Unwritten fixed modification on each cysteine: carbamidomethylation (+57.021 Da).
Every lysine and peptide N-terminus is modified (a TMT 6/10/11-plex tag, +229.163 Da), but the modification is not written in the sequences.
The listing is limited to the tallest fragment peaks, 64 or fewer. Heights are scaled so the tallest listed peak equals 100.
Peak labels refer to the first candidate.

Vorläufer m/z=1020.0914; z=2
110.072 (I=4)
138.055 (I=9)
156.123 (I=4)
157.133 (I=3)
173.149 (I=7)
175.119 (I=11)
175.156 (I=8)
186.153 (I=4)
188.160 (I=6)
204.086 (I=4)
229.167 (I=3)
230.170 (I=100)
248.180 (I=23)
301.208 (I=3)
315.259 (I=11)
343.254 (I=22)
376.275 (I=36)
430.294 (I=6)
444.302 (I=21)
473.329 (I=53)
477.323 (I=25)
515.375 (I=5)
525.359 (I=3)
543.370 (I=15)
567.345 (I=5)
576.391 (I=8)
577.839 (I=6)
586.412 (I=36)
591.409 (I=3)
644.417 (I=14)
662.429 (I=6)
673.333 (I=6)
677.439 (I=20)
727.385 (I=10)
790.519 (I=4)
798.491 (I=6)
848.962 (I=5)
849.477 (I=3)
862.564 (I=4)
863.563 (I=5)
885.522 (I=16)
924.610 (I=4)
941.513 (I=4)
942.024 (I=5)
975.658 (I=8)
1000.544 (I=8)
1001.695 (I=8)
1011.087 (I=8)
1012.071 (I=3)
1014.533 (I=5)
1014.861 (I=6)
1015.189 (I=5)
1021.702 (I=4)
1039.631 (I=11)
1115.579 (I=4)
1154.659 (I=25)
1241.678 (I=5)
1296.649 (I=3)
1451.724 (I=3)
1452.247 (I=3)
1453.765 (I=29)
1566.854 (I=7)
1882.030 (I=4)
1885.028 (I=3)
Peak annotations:
376.275: y(1) +K
473.329: y(2) +P
586.412: y(3) +L
798.491: y(5) +PD
885.522: y(6) +S
1000.544: y(7) +D
1115.579: y(8) +D
848.962: y(11)++ +SHK
343.254: b(1) +L
567.345: b(3) +SH
924.610: b(4) +K
1039.631: b(5) +D
1154.659: b(6) +D
577.839: b(6)++
1241.678: b(7) +S
1453.765: b(9) +PD
727.385: b(9)++
1566.854: b(10) +L
315.259: a(1)
1011.087: p-H2O++
110.072: imm(H)
230.170: whole tag
Rank 1: LSHKDDSPDLPK
Probability: 99%
PTMs: only the fixed ones
Formula: C82[13C]12H154N19[15N]3O27
Calculated mass: 2038.1667 Da
Share of listed intensity explained: 58%
Bond coverage: 9 of 11
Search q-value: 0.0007
Termini: one end was not made by the enzyme
Order not fixed by the main ion series: S2-H3, P8-D9

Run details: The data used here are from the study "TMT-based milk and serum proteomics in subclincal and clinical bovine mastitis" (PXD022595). Sample organism: Bos taurus. Recorded for this sample: material: serum. Digested with trypsin. Note that the instrument was Q Exactive.